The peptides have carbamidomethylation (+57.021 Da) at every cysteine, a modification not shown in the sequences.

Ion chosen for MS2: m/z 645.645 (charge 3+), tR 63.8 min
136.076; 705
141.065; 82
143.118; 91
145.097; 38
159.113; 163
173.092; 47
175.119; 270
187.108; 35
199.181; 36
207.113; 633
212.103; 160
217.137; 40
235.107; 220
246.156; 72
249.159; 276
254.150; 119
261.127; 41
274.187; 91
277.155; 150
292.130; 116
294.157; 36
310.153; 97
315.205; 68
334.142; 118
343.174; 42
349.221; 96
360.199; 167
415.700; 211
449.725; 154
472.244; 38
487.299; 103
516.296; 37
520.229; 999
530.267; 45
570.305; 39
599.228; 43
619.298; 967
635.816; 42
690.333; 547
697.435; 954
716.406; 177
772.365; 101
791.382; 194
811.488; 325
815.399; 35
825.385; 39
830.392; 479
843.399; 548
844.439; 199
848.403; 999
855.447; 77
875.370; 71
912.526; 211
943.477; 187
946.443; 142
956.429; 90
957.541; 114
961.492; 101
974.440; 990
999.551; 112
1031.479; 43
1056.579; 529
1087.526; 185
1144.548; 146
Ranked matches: {"YLVGHSDAMIGTAVCNAR": "high, 99%"}
Modified residues: only the fixed ones
Calculated monoisotopic mass: 1933.9139 Da
Cleavages seen: 13 of 17
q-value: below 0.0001
Taxon: Escherichia coli
Order taken from the database: Y1-L2, V3-H5, S6-D7
Peak annotations: 175.119 y1 +R, 246.156 y2 +A, 360.199 y3 +N, 520.229 y4 +C, 619.298 y5 +V, 310.153 y5++, 690.333 y6 +A, 791.382 y7 +T, 848.403 y8 +G, 961.492 y9 +I, 277.155 b2 +YL, 570.305 b5 +VGH, 772.365 b7 +SD, 843.399 b8 +A, 974.440 b9 +M, 1087.526 b10 +I, 1144.548 b11 +G, 343.174 y3-NH3, 830.392 y8-H2O, 415.700 y8-H2O++, 943.477 y9-H2O, 472.244 y9-H2O++, 825.385 b8-H2O, 956.429 b9-H2O, 249.159 a2, 815.399 a8, 946.443 a9, 145.097 TA-CO internal, 173.092 TA internal, 294.157 VGH internal, 136.076 imm Y
Apparently also in the isolation window: AYGSTNPINVVR, 2+, precursor 645.84. Ions: 235.107 b2, 274.187 y2, 292.130 b3, 487.299 y4, 697.435 y6, 912.526 y8, 1056.579 y10

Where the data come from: The specimen is from Escherichia coli. Sample conditions: strain: K-12; material: cell pellet; medium: M9 minimal medium with glucose. Digestion enzyme: trypsin. Spectra from Q Exactive Plus, fragmentation method HCD.